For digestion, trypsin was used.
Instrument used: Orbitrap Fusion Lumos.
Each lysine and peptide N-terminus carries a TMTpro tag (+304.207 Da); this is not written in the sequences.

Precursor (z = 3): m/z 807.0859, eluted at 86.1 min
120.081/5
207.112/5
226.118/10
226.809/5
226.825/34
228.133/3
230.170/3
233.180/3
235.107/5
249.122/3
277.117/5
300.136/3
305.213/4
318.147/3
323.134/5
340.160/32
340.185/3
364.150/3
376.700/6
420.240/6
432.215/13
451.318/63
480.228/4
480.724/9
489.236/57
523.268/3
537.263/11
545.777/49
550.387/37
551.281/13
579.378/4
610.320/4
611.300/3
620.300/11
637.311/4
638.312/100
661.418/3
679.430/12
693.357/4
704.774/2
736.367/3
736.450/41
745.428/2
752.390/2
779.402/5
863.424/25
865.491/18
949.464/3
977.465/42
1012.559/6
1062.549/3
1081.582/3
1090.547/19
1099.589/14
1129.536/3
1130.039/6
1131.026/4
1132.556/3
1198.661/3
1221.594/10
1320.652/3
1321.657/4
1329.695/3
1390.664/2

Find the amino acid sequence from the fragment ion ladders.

The precursor's neutral mass is 2418.236 Da, given m/z 807.0859 and charge 3+.

The y ions, taken from the C-terminus, build up from water plus a proton (19.018):
y1 451.318: +432.300 = K(+304.21)
y2 550.387: +99.069 = V
y3 679.430: +129.043 = E
y4 736.450: +57.020 = G
y5 865.491: +129.041 = E
y6 1012.559: +147.068 = F
y7 1099.589: +87.030 = S
y8 1198.661: +99.072 = V
y9 1329.695: +131.034 = M
From: last y ion; to: whole peptide (MH+); difference: 1089.55 = residues not identified by this step

The b series goes from the N-terminus, and its starting value is a proton (1.007):
b1 420.240: +419.233 = D with the terminal +304.21
b2 551.281: +131.041 = M
b3 638.312: +87.031 = S
b5 863.424: +225.112 = maybe P + Q; order not shown
b6 977.465: +114.041 = N
b7 1090.547: +113.082 = L/I
b8 1221.594: +131.047 = M
b9 1320.652: +99.058 = V

So far the sequence reads DMS<gap 225.112>NLMVSFEGEVK, with masses in place of the unread parts. Leu and Ile weigh the same, so both are written L.

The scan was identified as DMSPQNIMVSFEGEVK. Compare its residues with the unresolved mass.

Gap 225.112 -> PQ (225.111)
The peptide's calculated mass is 2418.242 Da.

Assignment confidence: 99%
Fragment assignments:
mz,ion
638.312,b3+
451.318,y1+
977.465,b6+
736.450,y4+
550.387,y2+
340.160,int(PQN)
863.424,b5+
1090.547,b7+
865.491,y5+
1099.589,y7+
551.281,b2+
679.430,y3+
620.300,b3-H2O+
1221.594,b8+
226.118,int(PQ)
420.240,b1+
1012.559,y6+
277.117,int(FE)
120.081,immonium F
207.112,int(SF-CO)
235.107,int(SF)
610.320,a3+
1321.657,b9+ 13C
305.213,tag ion
1198.661,y8+
249.122,int(FE-CO)
949.464,a6+
1329.695,y9+
1081.582,y7-H2O+
1062.549,a7+
1320.652,b9+
300.136,int(MVS-H2O)
661.418,y3-H2O+
318.147,int(MVS)
228.133,int(NI)
364.150,int(SFE)
1390.664,b10-NH3+